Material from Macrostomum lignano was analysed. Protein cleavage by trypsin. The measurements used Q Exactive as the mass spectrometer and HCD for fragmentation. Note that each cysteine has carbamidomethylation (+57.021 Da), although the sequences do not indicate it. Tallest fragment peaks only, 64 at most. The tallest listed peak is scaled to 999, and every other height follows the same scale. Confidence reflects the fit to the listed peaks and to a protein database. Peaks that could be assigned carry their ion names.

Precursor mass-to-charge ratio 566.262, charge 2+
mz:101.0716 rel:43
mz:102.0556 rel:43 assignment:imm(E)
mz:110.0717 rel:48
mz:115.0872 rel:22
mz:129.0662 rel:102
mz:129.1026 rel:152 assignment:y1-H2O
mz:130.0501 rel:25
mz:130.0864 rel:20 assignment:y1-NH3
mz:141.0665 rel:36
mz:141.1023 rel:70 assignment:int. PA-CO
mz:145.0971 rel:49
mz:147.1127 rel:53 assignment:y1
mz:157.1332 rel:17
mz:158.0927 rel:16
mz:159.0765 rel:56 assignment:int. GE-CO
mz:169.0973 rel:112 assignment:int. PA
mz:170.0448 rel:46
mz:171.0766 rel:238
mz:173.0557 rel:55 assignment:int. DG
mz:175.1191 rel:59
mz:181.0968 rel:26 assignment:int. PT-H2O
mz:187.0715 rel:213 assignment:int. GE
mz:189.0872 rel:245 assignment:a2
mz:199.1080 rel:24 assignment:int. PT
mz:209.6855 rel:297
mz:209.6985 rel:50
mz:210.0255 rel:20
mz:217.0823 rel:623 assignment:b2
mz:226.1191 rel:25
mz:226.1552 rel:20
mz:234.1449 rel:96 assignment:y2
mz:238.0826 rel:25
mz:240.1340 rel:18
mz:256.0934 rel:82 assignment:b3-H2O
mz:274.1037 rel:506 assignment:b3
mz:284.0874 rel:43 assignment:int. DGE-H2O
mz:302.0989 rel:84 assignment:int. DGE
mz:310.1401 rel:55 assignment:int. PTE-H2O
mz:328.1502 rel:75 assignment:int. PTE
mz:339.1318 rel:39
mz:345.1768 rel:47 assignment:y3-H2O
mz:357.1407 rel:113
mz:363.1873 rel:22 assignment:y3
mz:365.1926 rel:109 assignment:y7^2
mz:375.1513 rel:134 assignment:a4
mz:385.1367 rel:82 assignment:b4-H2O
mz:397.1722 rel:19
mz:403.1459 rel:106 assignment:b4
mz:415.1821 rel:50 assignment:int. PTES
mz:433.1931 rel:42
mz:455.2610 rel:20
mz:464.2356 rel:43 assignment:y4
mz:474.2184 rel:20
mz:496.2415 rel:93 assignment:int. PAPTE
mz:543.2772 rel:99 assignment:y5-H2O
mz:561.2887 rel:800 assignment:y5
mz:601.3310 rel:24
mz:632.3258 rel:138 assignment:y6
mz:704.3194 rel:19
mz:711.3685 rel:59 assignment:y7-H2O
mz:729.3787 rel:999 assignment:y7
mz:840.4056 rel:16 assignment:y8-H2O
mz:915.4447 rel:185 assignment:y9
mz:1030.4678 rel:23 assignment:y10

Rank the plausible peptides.
TDGEPAPTESK (near certain)

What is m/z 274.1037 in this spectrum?
Ion: b3. m/z: 274.1037. Corresponds to the first 3 residues (TDG), charge 1+.